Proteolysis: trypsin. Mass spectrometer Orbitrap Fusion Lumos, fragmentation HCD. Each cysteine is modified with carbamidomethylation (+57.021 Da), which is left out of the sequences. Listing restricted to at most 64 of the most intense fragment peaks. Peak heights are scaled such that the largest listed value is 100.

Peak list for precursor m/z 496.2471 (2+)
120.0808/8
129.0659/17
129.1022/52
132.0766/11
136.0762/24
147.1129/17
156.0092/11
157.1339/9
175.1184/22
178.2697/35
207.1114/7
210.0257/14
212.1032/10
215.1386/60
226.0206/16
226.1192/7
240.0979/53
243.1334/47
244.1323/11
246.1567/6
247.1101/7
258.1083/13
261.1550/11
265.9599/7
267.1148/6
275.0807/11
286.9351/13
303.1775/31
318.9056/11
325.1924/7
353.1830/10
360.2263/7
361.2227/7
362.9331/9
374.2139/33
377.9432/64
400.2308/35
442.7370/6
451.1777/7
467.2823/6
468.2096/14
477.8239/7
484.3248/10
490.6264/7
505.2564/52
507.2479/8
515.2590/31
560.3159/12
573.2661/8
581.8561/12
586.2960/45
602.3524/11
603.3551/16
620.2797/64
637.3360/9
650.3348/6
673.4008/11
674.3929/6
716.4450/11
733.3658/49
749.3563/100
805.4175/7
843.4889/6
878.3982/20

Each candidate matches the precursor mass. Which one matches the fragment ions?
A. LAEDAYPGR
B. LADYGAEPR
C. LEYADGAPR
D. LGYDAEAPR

Answer: C, LEYADGAPR. Per candidate, the matched b and y ions number 2 for A, 2 for B, 7 for C and 2 for D.

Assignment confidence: very strong
What each peak is: 749.3563 -> y7; 215.1386 -> a2; 243.1334 -> b2; 586.2960 -> y6; 400.2308 -> y4; 515.2590 -> y5; 136.0762 -> Imm-Y; 175.1184 -> y1; 878.3982 -> y8; 226.1192 -> int. GAP